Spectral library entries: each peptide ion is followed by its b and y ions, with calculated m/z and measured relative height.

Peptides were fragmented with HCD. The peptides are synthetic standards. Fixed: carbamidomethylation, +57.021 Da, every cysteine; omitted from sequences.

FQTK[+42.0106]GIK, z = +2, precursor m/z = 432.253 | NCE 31
147.113 | 0.20 y(1)
260.197 | 0.05 y(2)
276.134 | 0.20 b(2)
317.218 | 0.28 y(3)
358.719 | 0.01 y(6)++
377.182 | 0.02 b(3)
487.324 | 0.18 y(4)
588.372 | 1.00 y(5)
604.309 | 0.02 b(5)
716.430 | 0.28 y(6)

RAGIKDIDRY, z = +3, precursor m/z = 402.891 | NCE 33
182.081 | 0.07 y(1)
228.146 | 0.01 b(2)
263.677 | 0.05 b(5)++
283.650 | 0.02 y(4)++
285.167 | 0.03 b(3)
321.190 | 0.45 b(6)++
338.182 | 0.51 y(2)
377.732 | 0.03 b(7)++
398.251 | 0.53 b(4)
435.246 | 0.02 b(8)++
453.209 | 1.00 y(3)
526.346 | 0.31 b(5)
566.293 | 0.75 y(4)
641.373 | 0.34 b(6)
681.320 | 0.67 y(5)
809.415 | 0.01 y(6)
869.484 | 0.02 b(8)

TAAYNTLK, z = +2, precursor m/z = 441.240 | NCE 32
147.113 | 0.10 y(1)
173.092 | 0.71 b(2)
244.129 | 0.07 b(3)
260.197 | 0.12 y(2)
361.245 | 0.17 y(3)
475.287 | 0.21 y(4)
521.235 | 0.03 b(5)
638.351 | 0.38 y(5)
709.388 | 1.00 y(6)
780.425 | 0.25 y(7)

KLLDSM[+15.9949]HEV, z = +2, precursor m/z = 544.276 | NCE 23
242.186 | 0.11 b(2)
247.129 | 0.05 y(2)
355.270 | 0.07 b(3)
384.188 | 0.07 y(3)
421.215 | 0.19 b(7)++
470.297 | 0.15 b(4)
485.737 | 1.00 b(8)++
618.255 | 0.20 y(5)
704.365 | 0.04 b(6)
733.282 | 0.18 y(6)
841.424 | 0.17 b(7)
846.366 | 0.40 y(7)
959.450 | 0.31 y(8)

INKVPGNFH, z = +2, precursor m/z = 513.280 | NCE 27
156.077 | 0.47 y(1)
228.134 | 0.08 b(2)
286.135 | 0.06 y(5)++
303.145 | 0.04 y(2)
356.229 | 0.11 b(3)
399.716 | 0.03 y(7)++
417.188 | 0.04 y(3)
455.298 | 0.36 b(4)
456.738 | 0.13 y(8)++
474.210 | 0.04 y(4)
571.262 | 1.00 y(5)
670.331 | 0.25 y(6)
798.426 | 0.13 y(7)
870.483 | 0.06 b(8)
912.469 | 0.06 y(8)

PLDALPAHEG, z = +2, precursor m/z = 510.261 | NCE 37
205.082 | 0.01 y(2)
211.144 | 0.21 b(2)
326.171 | 0.46 b(3)
342.141 | 0.75 y(3)
397.208 | 0.35 b(4)
408.224 | 0.02 b(8)++
413.178 | 0.11 y(4)
510.231 | 1.00 y(5)
607.345 | 0.03 b(6)
623.315 | 0.10 y(6)
678.382 | 0.04 b(7)
694.352 | 0.07 y(7)
809.379 | 0.15 y(8)
922.463 | 0.09 y(9)

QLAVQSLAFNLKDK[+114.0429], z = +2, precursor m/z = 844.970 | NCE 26
242.150 | 0.42 b(2)
261.156 | 0.23 y(1)
313.187 | 0.46 b(3)
376.183 | 0.28 y(2)
412.255 | 0.28 b(4)
504.278 | 0.32 y(3)
540.314 | 0.18 b(5)
617.362 | 0.20 y(4)
627.346 | 0.10 b(6)
639.346 | 0.11 y(10)++
688.880 | 0.09 y(11)++
724.399 | 0.23 y(12)++
731.405 | 0.48 y(5)
740.430 | 0.09 b(7)
811.467 | 0.10 b(8)
878.473 | 0.61 y(6)
949.510 | 0.93 y(7)
958.536 | 0.09 b(9)
1062.594 | 0.39 y(8)
1072.579 | 0.08 b(10)
1149.626 | 1.00 y(9)
1185.663 | 0.08 b(11)
1277.685 | 0.58 y(10)
1376.753 | 0.35 y(11)
1428.785 | 0.07 b(13)
1447.790 | 0.38 y(12)

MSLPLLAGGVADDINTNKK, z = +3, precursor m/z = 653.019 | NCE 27
147.113 | 0.02 y(1)
219.080 | 0.11 b(2)
332.164 | 0.04 b(3)
490.298 | 0.01 y(4)
509.762 | 0.02 y(9)++
587.807 | 0.02 y(11)++
604.341 | 0.03 y(5)
616.318 | 0.07 y(12)++
651.836 | 0.15 y(13)++
708.378 | 0.18 y(14)++
717.425 | 0.01 y(6)
764.920 | 0.09 y(15)++
813.446 | 1.00 y(16)++
832.452 | 0.02 y(7)
869.989 | 0.09 y(17)++
913.505 | 0.12 y(18)++
947.479 | 0.04 y(8)
1018.516 | 0.06 y(9)
1117.585 | 0.03 y(10)
1174.606 | 0.02 y(11)
1231.628 | 0.04 y(12)
1302.665 | 0.03 y(13)

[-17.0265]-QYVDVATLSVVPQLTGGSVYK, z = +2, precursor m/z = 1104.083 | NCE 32
275.103 | 0.02 b(2)
310.176 | 0.07 y(2)
374.171 | 0.18 b(3)
409.245 | 0.02 y(3)
489.198 | 0.93 b(4)
496.277 | 0.04 y(4)
553.298 | 0.05 y(5)
588.266 | 0.90 b(5)
610.320 | 0.14 y(6)
659.304 | 0.34 b(6)
711.367 | 0.15 y(7)
760.351 | 0.18 b(7)
824.451 | 0.07 y(8)
873.435 | 0.01 b(8)
952.510 | 0.02 y(9)
960.467 | 0.03 b(9)
1049.563 | 1.00 y(10)
1148.631 | 0.42 y(11)
1247.699 | 0.10 y(12)
1334.731 | 0.30 y(13)
1447.816 | 0.07 y(14)
1548.863 | 0.08 y(15)
1619.900 | 0.05 y(16)

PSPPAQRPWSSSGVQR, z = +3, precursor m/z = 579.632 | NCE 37
175.119 | 0.08 y(1)
185.092 | 0.07 b(2)
459.267 | 0.01 y(4)
502.251 | 0.01 y(9)++
546.299 | 0.02 y(5)
580.302 | 0.02 y(10)++
633.331 | 0.02 y(6)
644.331 | 0.09 y(11)++
679.850 | 0.22 y(12)++
720.363 | 0.08 y(7)
728.376 | 1.00 y(13)++
776.903 | 0.33 y(14)++
820.419 | 0.15 y(15)++
1003.496 | 0.13 y(9)

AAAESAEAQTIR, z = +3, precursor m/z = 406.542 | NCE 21
143.081 | 1.00 b(2)
175.119 | 0.16 y(1)
214.119 | 0.24 b(3)
288.203 | 0.17 y(2)
343.161 | 0.16 b(4)
389.251 | 0.55 y(3)
430.193 | 0.14 b(5)
501.230 | 0.28 b(6)
517.309 | 0.33 y(4)
588.346 | 0.29 y(5)
630.273 | 0.43 b(7)
875.458 | 0.13 y(8)

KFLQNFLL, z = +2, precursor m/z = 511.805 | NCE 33
132.102 | 0.53 y(1)
245.186 | 0.24 y(2)
316.182 | 0.23 b(5)++
389.255 | 0.16 b(3)
389.716 | 0.15 b(6)++
517.313 | 0.23 b(4)
631.356 | 0.86 b(5)
778.425 | 1.00 b(6)
891.509 | 0.29 b(7)